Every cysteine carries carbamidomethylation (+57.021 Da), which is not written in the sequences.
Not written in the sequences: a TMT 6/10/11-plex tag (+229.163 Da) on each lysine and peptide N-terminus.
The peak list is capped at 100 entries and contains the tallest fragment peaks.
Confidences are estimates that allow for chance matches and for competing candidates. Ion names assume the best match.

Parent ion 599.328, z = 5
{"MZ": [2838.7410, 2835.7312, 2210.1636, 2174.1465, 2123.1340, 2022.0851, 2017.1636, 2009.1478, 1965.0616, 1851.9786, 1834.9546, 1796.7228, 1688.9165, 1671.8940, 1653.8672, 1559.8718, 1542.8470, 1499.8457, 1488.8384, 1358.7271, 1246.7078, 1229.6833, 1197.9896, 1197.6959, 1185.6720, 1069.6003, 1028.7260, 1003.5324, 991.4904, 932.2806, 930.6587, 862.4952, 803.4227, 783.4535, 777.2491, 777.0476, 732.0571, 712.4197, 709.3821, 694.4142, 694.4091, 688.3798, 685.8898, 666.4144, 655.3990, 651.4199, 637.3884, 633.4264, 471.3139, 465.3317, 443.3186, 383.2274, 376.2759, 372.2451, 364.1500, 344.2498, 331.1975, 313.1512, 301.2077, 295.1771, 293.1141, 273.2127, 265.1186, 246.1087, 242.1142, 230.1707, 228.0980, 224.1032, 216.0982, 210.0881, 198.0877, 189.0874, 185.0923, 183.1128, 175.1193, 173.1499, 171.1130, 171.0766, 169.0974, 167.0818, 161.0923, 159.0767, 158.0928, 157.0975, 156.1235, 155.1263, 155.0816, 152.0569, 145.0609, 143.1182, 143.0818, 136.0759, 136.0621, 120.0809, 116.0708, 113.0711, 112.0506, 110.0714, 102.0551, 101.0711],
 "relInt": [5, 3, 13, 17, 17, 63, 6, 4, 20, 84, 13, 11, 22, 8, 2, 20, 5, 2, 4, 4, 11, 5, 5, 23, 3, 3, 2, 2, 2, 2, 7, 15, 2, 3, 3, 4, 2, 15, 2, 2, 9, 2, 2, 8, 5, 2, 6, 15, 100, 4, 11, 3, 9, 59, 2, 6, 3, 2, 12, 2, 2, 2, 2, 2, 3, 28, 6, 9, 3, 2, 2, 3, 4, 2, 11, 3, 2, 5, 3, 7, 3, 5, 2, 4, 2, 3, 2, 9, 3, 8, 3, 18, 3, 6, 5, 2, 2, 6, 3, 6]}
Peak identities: y1 = 175.1193, y3 = 633.4264, y5 = 862.4952, y8 = 1246.7078, y9++ = 688.3798, y10 = 1488.8384, y11 = 1559.8718, y12 = 1688.9165, y13 = 1851.9786, y14 = 1965.0616, y15 = 2022.0851, y16 = 2123.1340, y17 = 2210.1636, b1 = 301.2077, b2 = 372.2451, b3 = 471.3139, b5 = 655.3990, b6 = 712.4197, b7 = 783.4535, y1-NH3 = 158.0928, y8-NH3 = 1229.6833, y9-NH3 = 1358.7271, y11-NH3 = 1542.8470, y12-NH3 = 1671.8940, y13-NH3 = 1834.9546, b5-H2O = 637.3884, b6-H2O = 694.4091, a1 = 273.2127, a2 = 344.2498, a3 = 443.3186, internal AV-CO = 143.1182, internal SG = 145.0609, internal PS-CO = 157.0975, internal AS = 159.0767, internal ST-CO = 161.0923, internal PS-H2O = 167.0818, internal ST-H2O = 171.0766, internal AV = 171.1130, internal PS = 185.0923, internal ST = 189.0874, internal SGA-H2O = 198.0877, internal SGA = 216.0982, internal PSG-H2O = 224.1032, internal STG-H2O = 228.0980, internal PSG = 242.1142, internal STG = 246.1087, internal YE-CO = 265.1186, internal YE = 293.1141, internal PSGA = 313.1512, internal YEA = 364.1500, imm E = 102.0551, imm Y = 136.0759, intact tag = 230.1707
Candidate sequences:
1. AAVPSGASTGIYEALELRDNDKTR (near certain)
Formula: C123[13C]8H216N34[15N]2O43
Calculated mass: 2991.6031 Da
Intensity explained: 77%
From protein: Alpha-enolase (ENO1, P06733)
Organism: Homo sapiens
Observed mass: 2991.604 Da

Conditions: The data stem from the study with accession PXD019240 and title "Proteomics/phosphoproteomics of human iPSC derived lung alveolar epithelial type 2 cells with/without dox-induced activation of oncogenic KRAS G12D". Biological source: Homo sapiens. Recorded for this sample: strain: iPSC line with NKX2-1 GFP and SFTPC tdTomato reporters; material: iPSC-derived alveolar epithelial type 2 cells; genotype: doxycycline-inducible KRAS G12D in AAVS1; extract: phosphopeptide enrichment; tmt mix: doxycycline vs vehicle. Proteolytic enzyme: trypsin. MS instrument: Q Exactive HF-X. Fragment m/z values are singly charged equivalents where a charge could be assigned, and as recorded otherwise.